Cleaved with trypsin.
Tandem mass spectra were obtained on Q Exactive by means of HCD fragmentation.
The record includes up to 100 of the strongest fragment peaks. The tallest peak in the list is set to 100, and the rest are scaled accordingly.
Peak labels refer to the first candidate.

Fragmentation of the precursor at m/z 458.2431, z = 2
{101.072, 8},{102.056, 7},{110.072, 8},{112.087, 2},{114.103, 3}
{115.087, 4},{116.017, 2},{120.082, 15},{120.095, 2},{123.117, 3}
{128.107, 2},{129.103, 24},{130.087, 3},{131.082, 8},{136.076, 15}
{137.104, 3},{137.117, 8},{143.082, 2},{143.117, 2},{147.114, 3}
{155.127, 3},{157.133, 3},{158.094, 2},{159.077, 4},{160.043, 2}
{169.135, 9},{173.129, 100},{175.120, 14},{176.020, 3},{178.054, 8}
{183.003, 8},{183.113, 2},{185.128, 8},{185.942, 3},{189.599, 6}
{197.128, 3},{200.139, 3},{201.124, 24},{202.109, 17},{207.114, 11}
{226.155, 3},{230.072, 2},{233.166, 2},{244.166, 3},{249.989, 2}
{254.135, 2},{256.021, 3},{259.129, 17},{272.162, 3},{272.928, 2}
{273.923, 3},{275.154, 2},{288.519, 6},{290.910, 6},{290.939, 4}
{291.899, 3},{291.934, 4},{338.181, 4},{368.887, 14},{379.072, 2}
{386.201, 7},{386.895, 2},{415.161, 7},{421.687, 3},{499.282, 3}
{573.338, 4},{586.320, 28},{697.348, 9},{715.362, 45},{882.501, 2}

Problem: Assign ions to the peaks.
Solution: {"E immonium": 102.06, "a2": 173.13, "b2-18": 183.11, "y1": 185.13, "b2": 201.12, "y2": 272.16, "y3": 386.20, "y4": 499.28, "y5": 586.32, "y6-18": 697.35, "y6": 715.36}

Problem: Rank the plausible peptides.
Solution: SLESINSR(+10) (secure, 99%)

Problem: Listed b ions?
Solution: b2.